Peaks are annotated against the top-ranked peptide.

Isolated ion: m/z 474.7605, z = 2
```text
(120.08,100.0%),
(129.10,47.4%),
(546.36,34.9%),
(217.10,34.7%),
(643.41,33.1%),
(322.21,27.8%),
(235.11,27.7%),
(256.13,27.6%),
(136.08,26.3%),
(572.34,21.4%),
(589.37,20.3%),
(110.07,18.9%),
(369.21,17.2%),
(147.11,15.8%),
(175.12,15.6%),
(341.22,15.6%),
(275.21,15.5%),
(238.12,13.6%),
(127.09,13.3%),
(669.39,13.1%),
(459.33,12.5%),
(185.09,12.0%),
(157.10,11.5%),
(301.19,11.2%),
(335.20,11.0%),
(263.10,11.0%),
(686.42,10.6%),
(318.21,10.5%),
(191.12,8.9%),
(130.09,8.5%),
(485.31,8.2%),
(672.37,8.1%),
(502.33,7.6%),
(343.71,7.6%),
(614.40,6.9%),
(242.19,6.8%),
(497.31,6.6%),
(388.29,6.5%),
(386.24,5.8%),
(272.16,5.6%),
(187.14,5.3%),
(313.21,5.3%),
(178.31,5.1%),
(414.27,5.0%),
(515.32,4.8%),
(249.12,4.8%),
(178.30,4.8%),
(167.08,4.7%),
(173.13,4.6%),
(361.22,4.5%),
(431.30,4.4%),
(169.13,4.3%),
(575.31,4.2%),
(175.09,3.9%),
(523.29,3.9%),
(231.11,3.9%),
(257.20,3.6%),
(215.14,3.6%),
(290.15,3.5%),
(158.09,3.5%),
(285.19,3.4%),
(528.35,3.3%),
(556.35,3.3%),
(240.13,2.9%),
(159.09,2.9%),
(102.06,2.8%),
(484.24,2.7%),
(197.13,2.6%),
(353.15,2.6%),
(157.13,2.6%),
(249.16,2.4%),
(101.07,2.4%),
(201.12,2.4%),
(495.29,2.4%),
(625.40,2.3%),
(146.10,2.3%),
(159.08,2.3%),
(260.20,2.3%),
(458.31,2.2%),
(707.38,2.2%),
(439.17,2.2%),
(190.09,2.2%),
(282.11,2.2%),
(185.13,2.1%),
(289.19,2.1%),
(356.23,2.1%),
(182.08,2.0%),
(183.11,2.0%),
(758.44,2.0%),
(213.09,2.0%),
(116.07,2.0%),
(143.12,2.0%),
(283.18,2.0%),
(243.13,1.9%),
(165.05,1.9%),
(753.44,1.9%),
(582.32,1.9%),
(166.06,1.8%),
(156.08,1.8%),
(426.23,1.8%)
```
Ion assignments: imm F (120.08); y1-H2O (129.10); y1-NH3 (130.09); y1 (147.11); internal-PSA-H2O (238.12); internal-PSA (256.13); y2-H2O (257.20); internal-SAL (272.16); y2 (275.21); y6-H2O++ (313.21); y6++ (322.21); internal-PSAL (369.21); y3 (388.29); y4 (459.33); internal-PSALK (497.31); y5-H2O (528.35); y5 (546.36); y6-H2O (625.40); y6 (643.41); y7 (758.44)
Plausible peptides:
1. [Carbamyl]-FDPSALKK (50%)
2. FDPSALK[Carbamyl]K (35%)
3. none of these (15%)
Too few site-determining ions to place the modification firmly.

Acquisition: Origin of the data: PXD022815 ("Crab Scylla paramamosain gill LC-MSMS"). The sample was taken from Scylla paramamosain. enzyme=trypsin. Spectra from Orbitrap Fusion Lumos, fragmentation method HCD.